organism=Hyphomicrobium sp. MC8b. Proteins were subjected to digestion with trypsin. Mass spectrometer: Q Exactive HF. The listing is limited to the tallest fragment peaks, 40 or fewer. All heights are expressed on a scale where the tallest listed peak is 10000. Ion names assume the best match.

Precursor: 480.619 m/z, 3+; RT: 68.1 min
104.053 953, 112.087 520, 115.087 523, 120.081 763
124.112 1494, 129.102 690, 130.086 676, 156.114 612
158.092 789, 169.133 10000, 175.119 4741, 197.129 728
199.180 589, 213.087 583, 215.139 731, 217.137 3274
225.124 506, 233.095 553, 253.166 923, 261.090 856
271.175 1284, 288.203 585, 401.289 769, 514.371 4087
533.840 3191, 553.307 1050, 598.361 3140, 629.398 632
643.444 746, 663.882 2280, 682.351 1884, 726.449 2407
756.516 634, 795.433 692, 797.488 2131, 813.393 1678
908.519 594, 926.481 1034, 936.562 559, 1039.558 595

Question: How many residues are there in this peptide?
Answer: Number of residues: 12.

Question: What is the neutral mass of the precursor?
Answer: The expression (m/z − 1.00728) × 3 evaluates to 1438.835 Da.

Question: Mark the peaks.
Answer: M immonium at 104.053 | R-NH3 immonium at 112.087 | y1-NH3 at 158.092 | y1 at 175.119 | int(PD) at 213.087 | a2 at 217.137 | int(ME-CO) at 233.095 | int(ME) at 261.090 | y2-NH3 at 271.175 | y2 at 288.203 | y3 at 401.289 | y4 at 514.371 | y9++ at 533.840 | y10++ at 598.361 | y5 at 629.398 | y11++ at 663.882 | y6 at 726.449 | y7 at 797.488 | b8 at 926.481 | y8-NH3 at 936.562 | b9 at 1039.558

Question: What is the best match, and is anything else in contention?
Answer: LMELRAPDIIIR
Estimated confidence: almost certain, 99%
Competing matches: none found

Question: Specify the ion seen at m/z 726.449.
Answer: Ion: y6. m/z: 726.449. Corresponds to the last 6 residues (PDIIIR), charge 1+.